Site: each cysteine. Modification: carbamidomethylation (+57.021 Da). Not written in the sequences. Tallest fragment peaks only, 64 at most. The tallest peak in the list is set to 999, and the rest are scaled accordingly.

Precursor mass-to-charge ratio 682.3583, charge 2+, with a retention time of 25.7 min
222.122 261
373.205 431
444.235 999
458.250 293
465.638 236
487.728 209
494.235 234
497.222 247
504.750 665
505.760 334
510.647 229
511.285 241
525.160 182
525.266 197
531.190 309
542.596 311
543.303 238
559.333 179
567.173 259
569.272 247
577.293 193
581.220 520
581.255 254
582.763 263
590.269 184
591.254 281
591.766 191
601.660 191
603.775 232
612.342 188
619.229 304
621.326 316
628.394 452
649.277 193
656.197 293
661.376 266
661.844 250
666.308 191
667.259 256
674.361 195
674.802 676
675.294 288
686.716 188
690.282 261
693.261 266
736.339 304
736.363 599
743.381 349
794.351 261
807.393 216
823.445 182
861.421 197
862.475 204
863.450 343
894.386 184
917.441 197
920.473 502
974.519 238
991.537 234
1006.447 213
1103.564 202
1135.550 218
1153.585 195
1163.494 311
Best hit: LLEHQDAIAPEK
How sure: near certain
Alternatives: none
PTMs: none | Elemental formula: C60H98N16O20 | Share of listed intensity explained: 24% | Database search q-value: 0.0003 | Cleavage: one end was not made by the enzyme
Matched peaks:
222.122 261 ?
373.205 431 y3
444.235 999 y4
458.250 293 ?
465.638 236 ?
487.728 209 ?
494.235 234 ?
497.222 247 ?
504.750 665 y9^2
505.760 334 ?
510.647 229 ?
511.285 241 ?
525.160 182 ?
525.266 197 ?
531.190 309 ?
542.596 311 ?
543.303 238 ?
559.333 179 ?
567.173 259 ?
569.272 247 y10^2
577.293 193 ?
581.220 520 ?
581.255 254 ?
582.763 263 ?
590.269 184 ?
591.254 281 ?
591.766 191 ?
601.660 191 ?
603.775 232 ?
612.342 188 ?
619.229 304 ?
621.326 316 b5
628.394 452 ?
649.277 193 ?
656.197 293 ?
661.376 266 ?
661.844 250 ?
666.308 191 ?
667.259 256 ?
674.361 195 ?
674.802 676 ?
675.294 288 ?
686.716 188 ?
690.282 261 ?
693.261 266 ?
736.339 304 ?
736.363 599 b6
743.381 349 y7
794.351 261 ?
807.393 216 b7
823.445 182 ?
861.421 197 ?
862.475 204 ?
863.450 343 ?
894.386 184 ?
917.441 197 ?
920.473 502 b8
974.519 238 ?
991.537 234 ?
1006.447 213 ?
1103.564 202 ?
1135.550 218 ?
1153.585 195 ?
1163.494 311 ?

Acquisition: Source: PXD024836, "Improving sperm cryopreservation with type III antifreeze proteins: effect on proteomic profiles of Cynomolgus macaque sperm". The sample: organism: Macaca fascicularis; material: sperm. Proteins were cut into peptides with trypsin. Instrument of acquisition: timsTOF Pro.